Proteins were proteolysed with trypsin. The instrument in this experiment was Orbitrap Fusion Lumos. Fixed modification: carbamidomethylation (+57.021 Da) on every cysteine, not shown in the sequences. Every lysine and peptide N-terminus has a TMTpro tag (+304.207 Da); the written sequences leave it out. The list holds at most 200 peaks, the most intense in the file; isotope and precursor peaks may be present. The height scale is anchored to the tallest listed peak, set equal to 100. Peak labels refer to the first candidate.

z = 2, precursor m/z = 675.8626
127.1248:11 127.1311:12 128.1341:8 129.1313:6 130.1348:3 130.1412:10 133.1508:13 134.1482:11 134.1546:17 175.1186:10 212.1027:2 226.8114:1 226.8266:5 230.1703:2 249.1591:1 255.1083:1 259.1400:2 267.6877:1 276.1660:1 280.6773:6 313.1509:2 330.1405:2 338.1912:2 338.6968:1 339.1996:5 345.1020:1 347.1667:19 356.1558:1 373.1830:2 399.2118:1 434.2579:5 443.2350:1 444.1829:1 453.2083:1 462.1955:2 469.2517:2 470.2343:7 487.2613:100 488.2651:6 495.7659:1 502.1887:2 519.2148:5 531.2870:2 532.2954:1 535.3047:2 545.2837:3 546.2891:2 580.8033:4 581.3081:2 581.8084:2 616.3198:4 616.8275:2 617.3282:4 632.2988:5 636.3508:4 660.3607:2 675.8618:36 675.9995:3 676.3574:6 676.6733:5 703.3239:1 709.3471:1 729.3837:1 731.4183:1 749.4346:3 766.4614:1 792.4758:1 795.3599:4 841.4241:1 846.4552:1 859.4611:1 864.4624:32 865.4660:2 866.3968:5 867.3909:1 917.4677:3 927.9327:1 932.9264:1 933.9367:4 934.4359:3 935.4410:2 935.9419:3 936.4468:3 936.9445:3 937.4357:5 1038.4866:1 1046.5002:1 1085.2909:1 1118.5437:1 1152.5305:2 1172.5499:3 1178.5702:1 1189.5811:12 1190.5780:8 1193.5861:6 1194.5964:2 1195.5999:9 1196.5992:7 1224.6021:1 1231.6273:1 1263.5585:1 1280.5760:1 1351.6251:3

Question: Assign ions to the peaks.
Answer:
175.12: y(1) +R
276.17: y(2) +T
487.26: y(4) +PN
917.47: y(8)
434.26: b(1) +E
535.30: b(2) +T
636.35: b(3) +T
749.43: b(4) +L
864.46: b(5) +D
259.14: y(2)-NH3
373.18: y(3)-NH3
469.25: y(4)-H2O
470.23: y(4)-NH3
731.42: b(4)-H2O
846.46: b(5)-H2O
675.86: prec++
212.10: int(PN)
313.15: int(PNT)
127.12: tag reporter
127.13: tag reporter
128.13: tag reporter
129.13: tag reporter
130.13: tag reporter
130.14: tag reporter
133.15: tag reporter
134.15: tag reporter
134.15: tag reporter
488.27: y(4) iso1
676.36: prec++ iso1
865.47: b(5) iso1

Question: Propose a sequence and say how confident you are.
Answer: ETTLDPNTR
ID confidence: high

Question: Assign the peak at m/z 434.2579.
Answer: The ion observed at m/z 434.2579 is b(1). It represents the first residue (E), charge 1+.

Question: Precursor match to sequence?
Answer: Calc. m/z 675.8629, error -0.4 ppm.

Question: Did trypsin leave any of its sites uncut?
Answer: There are none.

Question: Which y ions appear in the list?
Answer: y1, y2, y4 and y8.